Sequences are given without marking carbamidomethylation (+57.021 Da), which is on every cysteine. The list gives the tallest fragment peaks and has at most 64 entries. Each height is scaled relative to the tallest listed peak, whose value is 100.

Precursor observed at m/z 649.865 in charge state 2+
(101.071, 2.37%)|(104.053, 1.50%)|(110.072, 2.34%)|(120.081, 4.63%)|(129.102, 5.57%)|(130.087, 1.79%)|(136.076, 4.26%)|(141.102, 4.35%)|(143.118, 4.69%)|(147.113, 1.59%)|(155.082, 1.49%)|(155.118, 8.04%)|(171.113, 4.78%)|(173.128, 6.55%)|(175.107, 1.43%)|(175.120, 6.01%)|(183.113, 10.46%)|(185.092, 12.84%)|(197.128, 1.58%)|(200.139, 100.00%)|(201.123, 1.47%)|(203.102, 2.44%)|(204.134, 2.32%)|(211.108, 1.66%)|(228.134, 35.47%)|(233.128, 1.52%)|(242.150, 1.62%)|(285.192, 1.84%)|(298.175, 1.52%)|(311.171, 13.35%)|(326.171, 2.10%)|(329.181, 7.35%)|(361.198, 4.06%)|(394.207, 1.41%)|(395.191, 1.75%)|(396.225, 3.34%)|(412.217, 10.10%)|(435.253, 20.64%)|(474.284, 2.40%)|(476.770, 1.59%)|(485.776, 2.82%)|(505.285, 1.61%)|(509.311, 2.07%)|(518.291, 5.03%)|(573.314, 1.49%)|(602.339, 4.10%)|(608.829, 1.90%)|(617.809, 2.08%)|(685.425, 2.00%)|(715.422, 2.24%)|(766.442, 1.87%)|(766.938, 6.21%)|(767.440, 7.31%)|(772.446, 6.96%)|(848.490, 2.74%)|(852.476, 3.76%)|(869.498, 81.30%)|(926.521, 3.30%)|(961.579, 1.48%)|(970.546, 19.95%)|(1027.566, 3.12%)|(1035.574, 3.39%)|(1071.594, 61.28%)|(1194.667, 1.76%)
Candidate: NITTPGLQIWR
Certainty: confident, 99%
Competing matches: n/a
Molecular formula: C59H95N17O16
Theoretical neutral mass: 1297.7143 Da
Bond coverage: 9 of 10
From protein: Villin-1 (VIL1, P09327)
Organism: Homo sapiens
Precursor neutral mass: 1297.715 Da
Order not fixed by the main ion series: N1-I2
Assignments: a2 (200.139), y7 (869.498), y9 (1071.594), b2 (228.134), y7++ (435.253), y8 (970.546), b3-H2O (311.171), internal TT-H2O (185.092), b4-H2O (412.217), b3 (329.181), y6 (772.446), y1 (175.120), internal GL (171.113), internal GL-CO (143.118), y4 (602.339), y2 (361.198), y7-NH3 (852.476), internal PGLQ (396.225), y8++ (485.776), internal TT (203.102), y3 (474.284), imm Q (101.071), y5 (715.422), internal PGLQI (509.311), b2-NH3 (211.108), internal LQ (242.150), y8-H2O++ (476.770), internal PG (155.082), internal TT-CO (175.107)

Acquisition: Sample organism: Homo sapiens. Experimental condition: run type: fraction series; strain: Hep3B; material: cells; health: hepatocellular carcinoma; method: Q Exactive, data-dependent LC-MS/MS; fraction: fraction 15. Peptides were fragmented with HCD.